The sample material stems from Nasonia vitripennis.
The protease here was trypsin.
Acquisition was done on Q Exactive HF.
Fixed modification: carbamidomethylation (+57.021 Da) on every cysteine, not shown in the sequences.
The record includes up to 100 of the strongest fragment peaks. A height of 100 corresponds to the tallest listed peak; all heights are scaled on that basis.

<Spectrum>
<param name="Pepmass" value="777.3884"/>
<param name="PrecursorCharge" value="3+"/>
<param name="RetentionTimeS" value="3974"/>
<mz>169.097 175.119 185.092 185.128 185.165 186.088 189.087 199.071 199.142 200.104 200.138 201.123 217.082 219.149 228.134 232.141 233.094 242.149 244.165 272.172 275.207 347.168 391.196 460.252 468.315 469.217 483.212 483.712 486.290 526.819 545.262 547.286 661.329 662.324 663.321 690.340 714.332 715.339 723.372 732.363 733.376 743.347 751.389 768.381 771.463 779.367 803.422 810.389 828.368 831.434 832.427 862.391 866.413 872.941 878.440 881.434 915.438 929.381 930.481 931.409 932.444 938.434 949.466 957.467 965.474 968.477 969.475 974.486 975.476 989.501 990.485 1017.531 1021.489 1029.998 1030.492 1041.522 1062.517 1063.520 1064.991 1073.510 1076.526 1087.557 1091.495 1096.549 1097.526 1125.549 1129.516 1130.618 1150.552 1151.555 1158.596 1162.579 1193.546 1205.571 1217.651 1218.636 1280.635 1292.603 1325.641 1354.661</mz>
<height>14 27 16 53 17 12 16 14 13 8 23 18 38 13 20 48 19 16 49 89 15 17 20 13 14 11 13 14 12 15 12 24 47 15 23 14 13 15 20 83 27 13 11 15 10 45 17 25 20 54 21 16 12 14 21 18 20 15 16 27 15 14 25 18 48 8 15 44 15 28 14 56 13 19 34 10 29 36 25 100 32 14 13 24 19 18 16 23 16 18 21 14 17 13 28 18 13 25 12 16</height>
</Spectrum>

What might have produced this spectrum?
AISEGQQDFHSISVVANSIDGR (prob. 90%)

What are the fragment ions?
175.119 y1
185.128 b2
232.141 y2
244.165 a3
347.168 y3
460.252 y4
547.286 y5
661.329 y6
715.339 y7-NH3
732.363 y7
751.389 y14 2+
831.434 y8
872.941 y16 2+
965.474 y18 2+
1017.531 y10
1021.489 y19-NH3 2+
1029.998 y19 2+
1030.492 y19 2+ isotope
1064.991 y20-NH3 2+
1073.510 y20 2+
1130.618 y11
1217.651 y12

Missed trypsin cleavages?
Zero.

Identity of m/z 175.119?
At m/z 175.119: y1, corresponding to the last residue (R), charge 1+.